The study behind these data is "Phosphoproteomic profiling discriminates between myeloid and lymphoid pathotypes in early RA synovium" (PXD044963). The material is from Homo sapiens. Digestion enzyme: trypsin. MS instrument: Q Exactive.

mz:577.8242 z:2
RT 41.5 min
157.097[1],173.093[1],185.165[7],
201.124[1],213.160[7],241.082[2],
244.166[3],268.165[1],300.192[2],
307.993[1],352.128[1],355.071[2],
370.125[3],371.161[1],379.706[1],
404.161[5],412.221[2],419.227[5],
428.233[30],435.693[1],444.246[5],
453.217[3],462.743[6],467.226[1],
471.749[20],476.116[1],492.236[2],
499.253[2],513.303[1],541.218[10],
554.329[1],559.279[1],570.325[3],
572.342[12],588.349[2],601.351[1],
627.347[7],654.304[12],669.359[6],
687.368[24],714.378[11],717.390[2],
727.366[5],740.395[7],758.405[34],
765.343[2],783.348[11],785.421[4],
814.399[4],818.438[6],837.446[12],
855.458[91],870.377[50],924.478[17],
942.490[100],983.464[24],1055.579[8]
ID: VLSPADKTN(-nh3)VK
Confidence: likely, 70%
Next best: nothing close
Observed mass: 1153.634 Da
Fragment annotation: {"942.490": "y9+", "855.458": "y8+", "758.405": "y7+", "428.233": "y8++", "687.368": "y6+", "471.749": "y9++", "924.478": "y9-H2O+", "572.342": "y5+", "837.446": "y8-H2O+", "1055.579": "y10+", "185.165": "a2+", "213.160": "b2+", "740.395": "y7-H2O+", "669.359": "y6-H2O+", "462.743": "y9-H2O++", "444.246": "y4+", "419.227": "y8-H2O++", "300.192": "b3+", "412.221": "internal PADK", "201.124": "internal LS", "554.329": "y5-H2O+", "379.706": "y7++"}